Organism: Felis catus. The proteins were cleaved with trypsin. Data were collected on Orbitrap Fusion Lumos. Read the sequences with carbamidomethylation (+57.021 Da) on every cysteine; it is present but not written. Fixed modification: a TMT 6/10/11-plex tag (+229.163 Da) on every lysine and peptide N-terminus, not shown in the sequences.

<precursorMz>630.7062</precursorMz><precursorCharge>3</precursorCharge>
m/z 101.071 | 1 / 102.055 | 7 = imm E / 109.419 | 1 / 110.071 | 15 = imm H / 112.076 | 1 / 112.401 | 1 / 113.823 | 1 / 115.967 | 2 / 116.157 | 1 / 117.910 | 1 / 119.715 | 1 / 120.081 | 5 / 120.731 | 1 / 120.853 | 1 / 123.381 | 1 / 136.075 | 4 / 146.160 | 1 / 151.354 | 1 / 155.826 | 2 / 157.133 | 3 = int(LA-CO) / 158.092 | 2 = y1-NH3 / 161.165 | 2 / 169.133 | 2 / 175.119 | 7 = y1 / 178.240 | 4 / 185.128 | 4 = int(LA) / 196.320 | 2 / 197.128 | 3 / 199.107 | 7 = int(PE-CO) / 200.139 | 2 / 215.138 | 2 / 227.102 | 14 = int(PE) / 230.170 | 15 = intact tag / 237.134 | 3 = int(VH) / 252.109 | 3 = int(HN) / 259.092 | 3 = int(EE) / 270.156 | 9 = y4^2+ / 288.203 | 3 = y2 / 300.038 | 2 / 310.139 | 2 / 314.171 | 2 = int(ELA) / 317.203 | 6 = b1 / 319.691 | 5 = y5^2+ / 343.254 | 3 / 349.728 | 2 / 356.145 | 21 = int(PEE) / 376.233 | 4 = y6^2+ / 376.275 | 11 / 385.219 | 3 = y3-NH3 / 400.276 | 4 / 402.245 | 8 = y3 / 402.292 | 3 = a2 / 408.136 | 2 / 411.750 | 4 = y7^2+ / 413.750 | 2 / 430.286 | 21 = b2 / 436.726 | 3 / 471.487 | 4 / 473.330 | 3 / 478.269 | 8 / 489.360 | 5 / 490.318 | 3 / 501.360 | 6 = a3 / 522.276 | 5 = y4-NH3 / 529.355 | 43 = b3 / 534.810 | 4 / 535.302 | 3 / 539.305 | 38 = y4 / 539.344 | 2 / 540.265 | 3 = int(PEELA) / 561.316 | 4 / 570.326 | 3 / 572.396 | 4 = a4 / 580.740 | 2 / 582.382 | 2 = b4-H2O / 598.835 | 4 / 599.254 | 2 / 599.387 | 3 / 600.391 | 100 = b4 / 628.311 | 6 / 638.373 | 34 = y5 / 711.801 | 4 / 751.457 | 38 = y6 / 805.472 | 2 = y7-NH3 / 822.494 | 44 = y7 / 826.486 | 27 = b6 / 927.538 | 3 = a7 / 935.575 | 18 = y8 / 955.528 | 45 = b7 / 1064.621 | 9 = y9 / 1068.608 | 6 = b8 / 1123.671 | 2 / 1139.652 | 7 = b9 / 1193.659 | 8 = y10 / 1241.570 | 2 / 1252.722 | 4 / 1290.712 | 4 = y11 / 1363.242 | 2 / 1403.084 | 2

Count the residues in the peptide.
Peptide length = 15 residues.

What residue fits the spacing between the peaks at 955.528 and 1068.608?
gap=113.080; residue=leucine or isoleucine (L/I); residue mass=113.084

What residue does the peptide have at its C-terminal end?
Arginine (R)

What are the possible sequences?
  SLVAPEELALVHNLR | 99%

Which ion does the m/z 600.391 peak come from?
m/z 600.391 is due to b4, that is, the first 4 residues (SLVA), charge 1+.

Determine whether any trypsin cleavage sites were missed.
Zero missed sites.

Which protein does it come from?
Small ribosomal subunit protein mS29 (DAP3, A0ABI7WXA9), residues 324 to 338.

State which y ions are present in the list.
y1, y2, y3, y4, y5, y6, y7, y8, y9, y10 and y11.